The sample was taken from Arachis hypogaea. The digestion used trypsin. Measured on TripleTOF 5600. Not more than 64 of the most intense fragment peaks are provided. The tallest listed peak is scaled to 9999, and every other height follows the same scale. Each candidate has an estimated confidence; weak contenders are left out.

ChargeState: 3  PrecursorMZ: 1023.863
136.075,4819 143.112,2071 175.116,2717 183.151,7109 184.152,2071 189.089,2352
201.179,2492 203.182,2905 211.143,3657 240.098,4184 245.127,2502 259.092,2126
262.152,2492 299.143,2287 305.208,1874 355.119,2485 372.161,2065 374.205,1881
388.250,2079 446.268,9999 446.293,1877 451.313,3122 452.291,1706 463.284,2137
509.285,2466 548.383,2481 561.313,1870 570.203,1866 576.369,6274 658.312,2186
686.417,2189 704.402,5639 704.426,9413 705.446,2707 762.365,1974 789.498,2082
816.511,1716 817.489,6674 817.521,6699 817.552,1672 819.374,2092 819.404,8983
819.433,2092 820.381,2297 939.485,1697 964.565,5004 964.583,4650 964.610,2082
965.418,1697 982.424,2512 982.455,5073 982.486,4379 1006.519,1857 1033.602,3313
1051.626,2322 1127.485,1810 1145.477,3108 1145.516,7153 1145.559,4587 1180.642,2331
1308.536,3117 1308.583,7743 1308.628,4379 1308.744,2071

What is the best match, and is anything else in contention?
{"[iTRAQ8plex]-TGLQLFSEQQDPIYYYGSNDAISR": "99%"}

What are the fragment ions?
446.268 = y4, 704.426 = b4, 819.404 = y8, 1308.583 = y11, 1145.516 = y10, 183.151 = internal-PI-CO, 817.521 = b5, 576.369 = b3, 982.455 = y9, 136.075 = immonium Y, 964.583 = b6, 211.143 = internal-PI, 1033.602 = b7-H2O, 175.116 = y1, 245.127 = y2-NH3, 262.152 = y2, 1180.642 = b8, 1051.626 = b7, 686.417 = b4-H2O, 658.312 = y6-NH3, 463.284 = b2, 184.152 = internal-PI-CO+i, 762.365 = y7, 374.205 = internal-PIY, 965.418 = y9-NH3

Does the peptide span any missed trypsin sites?
No missed sites.

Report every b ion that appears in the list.
b2, b3, b4, b5, b6, b7 and b8.